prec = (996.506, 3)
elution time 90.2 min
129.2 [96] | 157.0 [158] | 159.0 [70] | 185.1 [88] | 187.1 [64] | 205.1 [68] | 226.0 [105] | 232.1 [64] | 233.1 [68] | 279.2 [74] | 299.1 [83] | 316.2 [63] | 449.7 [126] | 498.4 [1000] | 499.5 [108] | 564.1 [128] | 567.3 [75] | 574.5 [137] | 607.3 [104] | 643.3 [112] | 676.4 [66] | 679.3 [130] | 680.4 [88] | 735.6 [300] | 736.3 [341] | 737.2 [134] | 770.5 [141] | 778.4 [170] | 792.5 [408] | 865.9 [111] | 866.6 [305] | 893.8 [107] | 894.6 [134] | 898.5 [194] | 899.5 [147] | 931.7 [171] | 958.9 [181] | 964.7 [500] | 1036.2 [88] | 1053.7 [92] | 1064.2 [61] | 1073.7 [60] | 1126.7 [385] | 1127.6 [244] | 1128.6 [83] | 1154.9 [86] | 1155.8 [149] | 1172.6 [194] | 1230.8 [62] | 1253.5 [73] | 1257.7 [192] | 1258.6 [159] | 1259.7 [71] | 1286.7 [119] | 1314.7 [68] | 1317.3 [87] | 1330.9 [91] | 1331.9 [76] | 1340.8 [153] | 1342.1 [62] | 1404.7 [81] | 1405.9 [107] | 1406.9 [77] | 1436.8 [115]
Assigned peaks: y6 (574.5), y10 (898.5), y10^2+ (449.7), y11^2+ +P (498.4), y12 +M (1126.7), y13 +M (1257.7), y14 +F (1404.7), y23^3+ (770.5), b2 +MT (233.1), b6 (679.3), b12^2+ (643.3), b14^2+ +QG (736.3), b15^2+ +L (792.5), b16^2+ +F (865.9), b17^2+ +M (931.7), y1-H2O (129.2), b3-H2O (316.2), a2 (205.1), y12 iso1 (1127.6), y13 iso1 (1258.6)
Top hit: MTTTEDPKGPQVQGLFMMPPAGVGLGSLK [90%]
Mods: none
Elemental formula: C131H215N33O40S3
Monoisotopic mass: 2986.4966 Da
Explained intensity: 45%
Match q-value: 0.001
From protein: Vacuolar protein sorting 13D (Vps13d, B1ART2)
Organism: Mus musculus

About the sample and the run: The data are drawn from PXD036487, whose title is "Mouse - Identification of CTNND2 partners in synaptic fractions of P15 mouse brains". Species: Mus musculus. Sample details: strain: Swiss; material: brain synaptic membrane fraction; time: postnatal day 15. Digestion enzyme: trypsin. Instrument and fragmentation method: Orbitrap Fusion, HCD. Fragment tolerance: 0.5 m/z.